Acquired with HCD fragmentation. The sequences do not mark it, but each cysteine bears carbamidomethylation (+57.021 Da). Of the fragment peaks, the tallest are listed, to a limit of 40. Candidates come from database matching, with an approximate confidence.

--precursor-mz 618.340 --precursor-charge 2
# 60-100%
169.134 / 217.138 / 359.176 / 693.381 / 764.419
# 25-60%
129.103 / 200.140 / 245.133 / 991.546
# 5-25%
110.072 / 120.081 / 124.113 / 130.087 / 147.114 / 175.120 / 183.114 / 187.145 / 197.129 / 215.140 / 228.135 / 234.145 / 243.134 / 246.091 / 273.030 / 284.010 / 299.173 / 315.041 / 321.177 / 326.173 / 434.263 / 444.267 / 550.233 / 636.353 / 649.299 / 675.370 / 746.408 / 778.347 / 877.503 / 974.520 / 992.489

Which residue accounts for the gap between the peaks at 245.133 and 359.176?
The difference is 114.043, which corresponds to asparagine (N), residue mass 114.043.

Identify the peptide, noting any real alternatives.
{"LMNIAGTTLSSK": "confident, 99%"}

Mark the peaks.
  764.419 y8
  693.381 y7
  217.138 a2
  359.176 b3
  991.546 y10
  245.133 b2
  200.140 int. NI-CO
  129.103 y1-H2O
  246.091 int. MN
  321.177 y3
  215.140 int. TL
  877.503 y9
  187.145 int. TL-CO
  228.135 int. NI
  746.408 y8-H2O
  147.114 y1
  636.353 y6
  675.370 y7-H2O
  299.173 int. NIA
  434.263 y4
  130.087 y1-NH3
  197.129 int. TL-H2O
  234.145 y2
  974.520 y10-NH3